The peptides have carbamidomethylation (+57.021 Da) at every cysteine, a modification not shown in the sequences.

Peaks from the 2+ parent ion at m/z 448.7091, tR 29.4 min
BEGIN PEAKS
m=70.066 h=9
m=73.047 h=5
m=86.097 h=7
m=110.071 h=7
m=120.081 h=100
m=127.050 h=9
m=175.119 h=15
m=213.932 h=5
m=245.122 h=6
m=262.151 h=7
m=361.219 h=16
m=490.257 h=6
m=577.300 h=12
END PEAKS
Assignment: GDFSEVSR
ID confidence: 0.99
PTMs: none; Molecular formula: C37H57N11O15; Precursor mass error: +0.1 ppm; Share of listed intensity explained: 79%; Bond coverage: 5 of 7; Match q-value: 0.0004; Precursor neutral mass: 895.404 Da
Peak identities: immonium F 120.08 | y3 361.22 | y1 175.12 | y5 577.30 | y2 262.15 | y4 490.26 | y2-17 245.12

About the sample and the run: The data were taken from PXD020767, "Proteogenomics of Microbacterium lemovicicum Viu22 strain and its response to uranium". Sample: Microbacterium sp. LEw-1055. The digesting enzyme was trypsin. Instrument: Q Exactive HF.